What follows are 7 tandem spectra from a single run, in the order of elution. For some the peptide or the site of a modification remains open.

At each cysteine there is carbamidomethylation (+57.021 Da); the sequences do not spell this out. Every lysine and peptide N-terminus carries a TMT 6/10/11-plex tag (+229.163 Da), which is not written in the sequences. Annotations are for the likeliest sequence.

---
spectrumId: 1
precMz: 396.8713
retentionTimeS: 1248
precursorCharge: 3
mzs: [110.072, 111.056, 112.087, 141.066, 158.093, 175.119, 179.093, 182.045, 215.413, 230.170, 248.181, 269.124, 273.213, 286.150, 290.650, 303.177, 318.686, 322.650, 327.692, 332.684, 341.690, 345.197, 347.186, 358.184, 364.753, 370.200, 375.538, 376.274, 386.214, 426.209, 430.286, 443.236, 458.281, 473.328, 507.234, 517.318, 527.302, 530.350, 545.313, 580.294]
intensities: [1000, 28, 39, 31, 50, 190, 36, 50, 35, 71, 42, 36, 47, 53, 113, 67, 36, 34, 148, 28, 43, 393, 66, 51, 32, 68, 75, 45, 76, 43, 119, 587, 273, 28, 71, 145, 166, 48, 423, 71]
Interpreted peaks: 175.12 is y1 | 303.18 is y2 | 507.23 is y4 | 322.65 is y5 2+ | 345.20 is b1 | 458.28 is b2 | 545.31 is b3 | 341.69 is b4 2+ | 370.20 is b5 2+ | 158.09 is y1-NH3 | 286.15 is y2-NH3 | 386.21 is y3-CH4SO | 443.24 is y4-CH4SO | 580.29 is y5-CH4SO | 290.65 is y5-CH4SO 2+ | 527.30 is b3-H2O | 332.68 is b4-H2O 2+ | 430.29 is a2 | 517.32 is a3 | 375.54 is precursor-CH4SO 3+ | 110.07 is Imm-H | 112.09 is Imm-R-NH3 | 230.17 is whole tag
Suggested sequence: DLSHGM(+15.99)QR (confidence 99%)
Share of listed intensity explained: 84%
Measured neutral mass: 1187.592 Da

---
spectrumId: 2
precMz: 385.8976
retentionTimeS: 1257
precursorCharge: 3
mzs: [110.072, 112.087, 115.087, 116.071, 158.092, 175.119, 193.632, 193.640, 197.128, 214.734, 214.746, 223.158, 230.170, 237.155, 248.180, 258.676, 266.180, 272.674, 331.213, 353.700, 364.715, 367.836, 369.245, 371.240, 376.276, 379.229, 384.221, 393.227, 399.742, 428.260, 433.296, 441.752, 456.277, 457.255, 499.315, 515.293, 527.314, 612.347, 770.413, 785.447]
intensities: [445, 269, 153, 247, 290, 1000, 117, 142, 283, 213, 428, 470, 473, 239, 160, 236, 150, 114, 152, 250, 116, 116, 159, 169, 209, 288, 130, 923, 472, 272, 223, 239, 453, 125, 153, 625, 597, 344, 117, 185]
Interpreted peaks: 175.12 is y1 | 371.24 is y3 | 428.26 is y4 | 515.29 is y5 | 612.35 is y6 | 770.41 is y8 | 193.64 is b1 2+ | 237.16 is b2 2+ | 272.67 is b3 2+ | 364.72 is b5 2+ | 785.45 is b6 | 393.23 is b6 2+ | 441.75 is b7 2+ | 158.09 is y1-NH3 | 456.28 is b2-NH3 | 527.31 is b3-NH3 | 384.22 is b6-H2O 2+ | 197.13 is internal PV | 112.09 is Imm-R-NH3 | 230.17 is whole tag
Suggested sequence: RSAPSGPVR (confidence 99%)
Share of listed intensity explained: 59%
Measured neutral mass: 1154.671 Da

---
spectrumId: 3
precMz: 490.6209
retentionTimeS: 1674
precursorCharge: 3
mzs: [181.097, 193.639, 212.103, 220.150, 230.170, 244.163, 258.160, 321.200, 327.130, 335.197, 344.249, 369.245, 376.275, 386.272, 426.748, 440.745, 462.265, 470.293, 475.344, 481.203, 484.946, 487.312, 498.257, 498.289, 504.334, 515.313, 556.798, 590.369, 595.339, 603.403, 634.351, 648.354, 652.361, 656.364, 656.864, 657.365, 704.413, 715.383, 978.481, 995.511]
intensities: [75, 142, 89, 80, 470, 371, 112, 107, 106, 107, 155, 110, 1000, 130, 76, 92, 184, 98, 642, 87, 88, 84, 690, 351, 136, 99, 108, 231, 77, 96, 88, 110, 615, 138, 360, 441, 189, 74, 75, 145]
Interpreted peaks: 376.28 is y1 | 475.34 is y2 | 590.37 is y3 | 704.41 is y4 | 386.27 is b1 | 193.64 is b1 2+ | 515.31 is b2 | 258.16 is b2 2+ | 335.20 is b4 2+ | 440.75 is b6 2+ | 995.51 is b7 | 498.26 is b7 2+ | 498.29 is b2-NH3 | 595.34 is b3-NH3 | 652.36 is b4-NH3 | 978.48 is b7-NH3 | 484.95 is precursor-NH3 3+ | 212.10 is internal PN | 327.13 is internal PND | 481.20 is internal PGPND | 230.17 is whole tag
Suggested sequence: REPGPNDVK (confidence 99%)
Share of listed intensity explained: 66%
Measured neutral mass: 1468.841 Da

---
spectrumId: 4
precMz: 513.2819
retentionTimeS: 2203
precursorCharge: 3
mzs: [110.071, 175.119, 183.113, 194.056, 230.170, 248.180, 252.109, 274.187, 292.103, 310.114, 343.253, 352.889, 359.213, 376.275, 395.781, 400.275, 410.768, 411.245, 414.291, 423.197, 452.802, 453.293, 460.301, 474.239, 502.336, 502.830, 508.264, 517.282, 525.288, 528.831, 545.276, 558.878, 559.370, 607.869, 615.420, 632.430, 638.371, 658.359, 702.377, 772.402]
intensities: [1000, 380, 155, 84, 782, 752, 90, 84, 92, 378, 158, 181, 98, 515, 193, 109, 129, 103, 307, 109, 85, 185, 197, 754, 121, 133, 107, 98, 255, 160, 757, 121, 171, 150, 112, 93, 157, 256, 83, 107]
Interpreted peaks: 175.12 is y1 | 274.19 is y2 | 411.25 is y3 | 525.29 is y4 | 638.37 is y5 | 359.21 is b1 | 474.24 is b2 | 545.28 is b3 | 658.36 is b4 | 772.40 is b5 | 508.26 is y4-NH3 | 517.28 is a3 | 252.11 is internal NH | 110.07 is Imm-H | 230.17 is whole tag
Suggested sequence: EDAINQINHVR (confidence 99%)
Share of listed intensity explained: 51%
Measured neutral mass: 1536.824 Da

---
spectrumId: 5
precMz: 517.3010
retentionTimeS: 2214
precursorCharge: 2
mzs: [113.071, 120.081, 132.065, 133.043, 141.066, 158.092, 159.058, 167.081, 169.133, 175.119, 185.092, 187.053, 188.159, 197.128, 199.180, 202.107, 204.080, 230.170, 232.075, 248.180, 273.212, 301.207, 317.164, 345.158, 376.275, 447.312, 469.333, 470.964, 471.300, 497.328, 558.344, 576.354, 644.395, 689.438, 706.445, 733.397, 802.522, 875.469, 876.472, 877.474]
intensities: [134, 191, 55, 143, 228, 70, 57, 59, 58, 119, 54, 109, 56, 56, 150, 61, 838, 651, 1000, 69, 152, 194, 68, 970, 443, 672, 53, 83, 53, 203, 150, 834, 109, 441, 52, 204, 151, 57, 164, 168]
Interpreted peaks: 175.12 is y1 | 733.40 is y6 | 301.21 is b1 | 497.33 is b3 | 644.40 is b4 | 158.09 is y1-NH3 | 273.21 is a1 | 469.33 is a3 | 120.08 is Imm-F | 230.17 is whole tag
Suggested sequence: APVFQSR (confidence 90%)
Share of listed intensity explained: 21%
Measured neutral mass: 1032.587 Da

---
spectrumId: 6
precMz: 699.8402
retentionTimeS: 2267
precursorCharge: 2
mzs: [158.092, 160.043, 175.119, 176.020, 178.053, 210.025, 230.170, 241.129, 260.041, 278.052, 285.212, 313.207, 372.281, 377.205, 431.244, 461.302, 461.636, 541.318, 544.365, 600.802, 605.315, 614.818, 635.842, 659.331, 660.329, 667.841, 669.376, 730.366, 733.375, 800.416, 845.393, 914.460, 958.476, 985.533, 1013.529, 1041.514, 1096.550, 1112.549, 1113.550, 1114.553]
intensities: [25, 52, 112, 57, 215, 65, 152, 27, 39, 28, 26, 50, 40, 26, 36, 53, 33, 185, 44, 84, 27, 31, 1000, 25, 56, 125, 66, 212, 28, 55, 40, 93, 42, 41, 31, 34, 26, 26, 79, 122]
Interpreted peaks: 175.12 is y1 | 377.21 is b1 | 605.32 is b3 | 733.38 is b5 | 158.09 is y1-NH3 | 659.33 is y6-CH4SO | 730.37 is y7-CH4SO | 845.39 is y8-CH4SO | 958.48 is y9-CH4SO | 541.32 is b3-CH4SO | 669.38 is b5-CH4SO | 667.84 is precursor-CH4SO 2+ | 230.17 is whole tag
Suggested sequence: M(+15.99)LDAGM(+15.99)NVMR (confidence 50%); else M(+15.99)LDAGMNVM(+15.99)R (confidence 35%)
Measured neutral mass: 1397.666 Da

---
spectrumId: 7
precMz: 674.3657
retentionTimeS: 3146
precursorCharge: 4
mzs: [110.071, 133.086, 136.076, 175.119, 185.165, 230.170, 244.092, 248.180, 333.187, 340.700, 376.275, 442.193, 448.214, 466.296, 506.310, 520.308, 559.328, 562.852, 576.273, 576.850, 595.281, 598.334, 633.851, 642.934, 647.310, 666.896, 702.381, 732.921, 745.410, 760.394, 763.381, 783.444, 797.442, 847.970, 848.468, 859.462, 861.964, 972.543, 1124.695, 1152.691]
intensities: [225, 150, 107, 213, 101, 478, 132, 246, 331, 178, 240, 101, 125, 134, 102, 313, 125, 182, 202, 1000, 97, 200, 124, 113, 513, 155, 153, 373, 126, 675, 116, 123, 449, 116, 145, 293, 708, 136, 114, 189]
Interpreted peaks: 175.12 is y1 | 333.19 is y3 | 448.21 is y4 | 576.27 is y5 | 647.31 is y6 | 760.39 is y7 | 859.46 is y8 | 972.54 is y9 | 520.31 is b8 2+ | 1152.69 is b9 | 576.85 is b9 2+ | 732.92 is b12 2+ | 797.44 is b13 2+ | 861.96 is b14 2+ | 763.38 is y14-NH3 2+ | 666.90 is b11-H2O 2+ | 1124.70 is a9 | 244.09 is internal NE | 442.19 is internal PTNE | 230.17 is whole tag
Suggested sequence: EGTRPAVVIPTNEELVIAQDASR (confidence 90%)
Share of listed intensity explained: 69%
Measured neutral mass: 2693.434 Da

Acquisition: Proteolysis: trypsin.